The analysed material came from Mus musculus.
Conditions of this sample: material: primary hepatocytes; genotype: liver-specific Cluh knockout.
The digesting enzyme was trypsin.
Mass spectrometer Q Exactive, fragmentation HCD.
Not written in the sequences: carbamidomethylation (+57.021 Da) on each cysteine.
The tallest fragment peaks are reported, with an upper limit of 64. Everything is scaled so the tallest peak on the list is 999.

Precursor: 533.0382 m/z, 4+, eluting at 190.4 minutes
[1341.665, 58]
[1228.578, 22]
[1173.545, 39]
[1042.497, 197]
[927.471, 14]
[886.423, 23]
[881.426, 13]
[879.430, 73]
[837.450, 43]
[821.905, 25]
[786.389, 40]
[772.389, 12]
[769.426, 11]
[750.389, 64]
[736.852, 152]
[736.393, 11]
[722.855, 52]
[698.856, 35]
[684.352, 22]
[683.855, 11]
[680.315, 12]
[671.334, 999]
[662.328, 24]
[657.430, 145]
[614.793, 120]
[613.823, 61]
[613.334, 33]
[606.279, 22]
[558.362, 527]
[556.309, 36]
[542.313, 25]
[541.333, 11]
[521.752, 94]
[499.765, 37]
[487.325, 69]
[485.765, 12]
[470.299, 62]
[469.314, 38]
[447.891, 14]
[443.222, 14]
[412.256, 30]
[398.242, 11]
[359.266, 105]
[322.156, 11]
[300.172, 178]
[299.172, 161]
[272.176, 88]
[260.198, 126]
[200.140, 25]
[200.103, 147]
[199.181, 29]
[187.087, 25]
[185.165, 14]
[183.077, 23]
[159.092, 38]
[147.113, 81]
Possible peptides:
* IWYEHRLIDDMVAQVLK (confidence 99%)
Elemental formula: C98H153N25O26S
Precursor error: +4.6 ppm
Share of listed intensity explained: 75%
Backbone bonds with an ion: 13 of 16
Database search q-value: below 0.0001
Protein match: Isocitrate dehydrogenase [NADP], mitochondrial (Idh2, P54071)
Organism: Mus musculus
Residues whose order the peaks leave open: I1-W2, Y3-E4, H5-R6
Fragment ions: y1 147.113; y2 260.198; y3 359.266; y4 487.325; y5 558.362; y6 657.430; y13++ 769.426; b2 300.172; b6++ 443.222; b7++ 499.765; b8++ 556.309; b9++ 613.823; b10 1341.665; b10++ 671.334; b10+++ 447.891; b11++ 736.852; b12++ 786.389; b13++ 821.905; y4-H2O 469.314; y4-NH3 470.299; y5-NH3 541.333; b10-H2O++ 662.328; a2 272.176; int(AQ) 200.103; int(VAQ) 299.172; int(VAQV) 398.242; int(AQVL) 412.256; imm W 159.092